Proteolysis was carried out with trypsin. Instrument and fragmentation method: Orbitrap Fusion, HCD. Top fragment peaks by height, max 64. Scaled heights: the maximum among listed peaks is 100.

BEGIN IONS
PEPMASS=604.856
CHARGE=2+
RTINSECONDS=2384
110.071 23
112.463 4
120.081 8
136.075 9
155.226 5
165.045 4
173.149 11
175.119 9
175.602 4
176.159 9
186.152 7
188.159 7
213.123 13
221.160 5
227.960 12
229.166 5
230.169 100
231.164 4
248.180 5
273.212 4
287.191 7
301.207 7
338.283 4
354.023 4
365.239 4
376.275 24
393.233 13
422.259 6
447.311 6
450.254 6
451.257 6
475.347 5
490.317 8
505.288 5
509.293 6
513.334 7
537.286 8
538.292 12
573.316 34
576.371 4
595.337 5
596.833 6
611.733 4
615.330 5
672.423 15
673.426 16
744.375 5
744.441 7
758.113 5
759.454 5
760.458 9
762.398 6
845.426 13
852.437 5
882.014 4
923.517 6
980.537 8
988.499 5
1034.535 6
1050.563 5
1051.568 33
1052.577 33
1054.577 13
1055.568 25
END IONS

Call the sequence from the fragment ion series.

The precursor at m/z 604.856 with charge 2+ has a neutral mass of 1207.697 Da.

Reading the y ions from the C-terminus, with water plus a proton (19.018) as the start:
y1 376.275: +357.257 = K(+229.16)
y2 447.311: +71.036 = A
y4 672.423: +225.112 = a gap, perhaps P + Q
y5 759.454: +87.031 = S
Remaining mass between the last y ion and MH+: 449.25 = a gap, perhaps G + Y, after taking off the terminal +229.16

b ions: N-terminus first, starting mass one proton (1.007):
b1 287.191: +286.184 = G with the terminal +229.16
b2 450.254: +163.063 = Y
b3 537.286: +87.032 = S
b5 762.398: +225.112 = a gap, perhaps P + Q
From the final b ion to the whole peptide (MH+ minus water): 428.30 = a gap, perhaps A + K(+229.16)

What the steps support is (+229.16)-GYS[gap 225.112]AK(+229.16); they leave the rest open.

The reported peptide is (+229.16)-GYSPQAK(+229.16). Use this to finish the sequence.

225.112 Da is PQ, whose residues add up to 225.111.
The peptide's calculated mass is 1207.697 Da.

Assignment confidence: fairly confident, 95%
Matched peaks: y1 +K(+229.16) = 376.275, y2 +A = 447.311, y4 +PQ = 672.423, y5 +S = 759.454, b1 +(+229.16)-G = 287.191, b2 +Y = 450.254, b3 +S = 537.286, b5 +PQ = 762.398, a2 = 422.259, a3 = 509.293, Y immonium = 136.075, intact tag = 230.169